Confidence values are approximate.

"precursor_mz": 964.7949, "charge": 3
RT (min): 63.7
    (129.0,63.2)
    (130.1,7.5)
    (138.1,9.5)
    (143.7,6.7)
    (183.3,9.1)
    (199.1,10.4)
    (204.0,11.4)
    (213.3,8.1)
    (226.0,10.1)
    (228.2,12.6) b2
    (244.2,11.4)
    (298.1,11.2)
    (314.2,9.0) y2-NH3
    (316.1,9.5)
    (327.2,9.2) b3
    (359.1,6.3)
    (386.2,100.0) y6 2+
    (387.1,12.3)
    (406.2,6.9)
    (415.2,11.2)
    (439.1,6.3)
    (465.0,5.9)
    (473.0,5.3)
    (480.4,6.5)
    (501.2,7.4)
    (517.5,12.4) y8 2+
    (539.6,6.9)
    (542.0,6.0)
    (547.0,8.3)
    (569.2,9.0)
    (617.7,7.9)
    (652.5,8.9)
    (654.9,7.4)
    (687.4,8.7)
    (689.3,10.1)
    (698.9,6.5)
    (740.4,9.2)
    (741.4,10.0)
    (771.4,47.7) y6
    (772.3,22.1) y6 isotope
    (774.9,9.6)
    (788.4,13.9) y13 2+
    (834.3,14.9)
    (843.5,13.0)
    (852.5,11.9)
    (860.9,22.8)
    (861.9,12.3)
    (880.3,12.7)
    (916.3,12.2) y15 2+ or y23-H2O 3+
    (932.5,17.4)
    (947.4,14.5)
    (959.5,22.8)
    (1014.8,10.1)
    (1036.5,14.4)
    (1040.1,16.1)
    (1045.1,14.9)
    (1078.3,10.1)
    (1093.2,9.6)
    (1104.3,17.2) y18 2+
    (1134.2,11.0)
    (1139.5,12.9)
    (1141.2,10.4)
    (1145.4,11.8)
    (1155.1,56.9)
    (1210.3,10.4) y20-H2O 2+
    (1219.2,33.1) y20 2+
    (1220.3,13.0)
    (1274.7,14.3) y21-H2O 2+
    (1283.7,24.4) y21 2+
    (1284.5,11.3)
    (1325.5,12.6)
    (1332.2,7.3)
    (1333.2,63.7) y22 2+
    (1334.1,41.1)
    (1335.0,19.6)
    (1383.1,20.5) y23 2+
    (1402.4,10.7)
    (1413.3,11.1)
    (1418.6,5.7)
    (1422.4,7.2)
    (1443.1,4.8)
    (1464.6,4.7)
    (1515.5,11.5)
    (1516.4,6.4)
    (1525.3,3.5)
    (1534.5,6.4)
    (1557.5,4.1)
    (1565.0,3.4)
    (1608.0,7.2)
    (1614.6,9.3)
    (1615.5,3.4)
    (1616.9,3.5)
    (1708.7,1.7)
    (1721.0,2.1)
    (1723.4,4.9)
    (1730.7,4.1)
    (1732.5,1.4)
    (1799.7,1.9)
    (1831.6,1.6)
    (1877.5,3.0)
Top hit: KVVEETEDMEQAELIDFDPSQQRR, probability 0.90
PTMs: none
Calculated monoisotopic mass: 2891.3607 Da
Error: +0.7 ppm
Bonds covered: 8 of 23
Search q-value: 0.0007
Measured neutral mass: 2891.363 Da
Stretches of unproven order: E5-T6, E7-Q11, A12-D16, F17-D18, P19-R24

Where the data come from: Biological source: Xenopus laevis. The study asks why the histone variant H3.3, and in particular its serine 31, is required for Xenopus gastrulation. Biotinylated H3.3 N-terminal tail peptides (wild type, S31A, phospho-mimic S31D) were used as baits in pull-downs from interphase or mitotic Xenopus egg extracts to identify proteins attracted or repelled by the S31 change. Recorded for this sample: material: egg extract; extract: biotinylated H3.3 N-terminal tail peptide pull-down, streptavidin beads. The peptides come from proteins digested with trypsin. Spectra were recorded on Orbitrap Fusion using HCD fragmentation. Fragment masses are of low resolution, good to about 0.5 m/z.